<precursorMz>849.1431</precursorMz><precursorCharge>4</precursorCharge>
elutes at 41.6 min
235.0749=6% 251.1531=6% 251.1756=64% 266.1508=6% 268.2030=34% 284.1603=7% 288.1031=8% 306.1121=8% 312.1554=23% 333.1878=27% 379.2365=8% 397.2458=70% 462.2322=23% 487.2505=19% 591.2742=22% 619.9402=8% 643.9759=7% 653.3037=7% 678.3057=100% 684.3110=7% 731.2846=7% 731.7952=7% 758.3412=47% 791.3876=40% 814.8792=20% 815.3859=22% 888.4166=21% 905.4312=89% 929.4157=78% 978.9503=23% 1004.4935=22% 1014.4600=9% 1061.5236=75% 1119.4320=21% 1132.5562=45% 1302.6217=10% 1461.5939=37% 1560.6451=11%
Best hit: [Delta:H(2)C(2)]-LKEPGGGSFRDDDDINDVASM[Oxidation]AGVNLSEESAR
Confidence in the match: very likely
Other candidates: none in contention
Mods: an acetaldehyde adduct on the N-terminus and oxidation on M21
Share of listed intensity explained: 84%
Cleavages seen: 16 of 31
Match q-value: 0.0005
Protein: Transcription initiation factor TFIID subunit 4 (TAF4, O00268)
Position in protein: 820-851
Protein's organism: Homo sapiens
Identified fragments: 333.19 -> y3 +SAR; 462.23 -> y4 +E; 591.27 -> y5 +E; 678.31 -> y6 +S; 791.39 -> y7 +L; 905.43 -> y8 +N; 1004.49 -> y9 +V; 1061.52 -> y10 +G; 1132.56 -> y11 +A; 268.20 -> b2 +[Delta:H(2)C(2)]-LK; 397.25 -> b3 +E; 758.34 -> b14 2+; 814.88 -> b15 2+ +I; 929.42 -> b17 2+ +ND; 619.94 -> b17 3+; 978.95 -> b18 2+ +V; 1014.46 -> b19 2+ +A; 888.42 -> y8-NH3; 1302.62 -> y13-CH4SO; 251.18 -> b2-NH3; 379.24 -> b3-H2O; 235.07 -> int(SM[Oxidation]); 288.10 -> int(ASM[Oxidation]-H2O); 306.11 -> int(ASM[Oxidation]); 815.39 -> b15 2+ M+1

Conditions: Sampled organism(s): Homo sapiens. Recorded for this sample: strain: Flp-In T-REx HEK293; material: cell lysate; genotype: stable expression of EGFP-CALCOCO1; treatment: bait: EGFP-CALCOCO1; extract: GFP immunoprecipitate. The digest was prepared with trypsin. The instrument was Q Exactive, and the fragmentation method was HCD.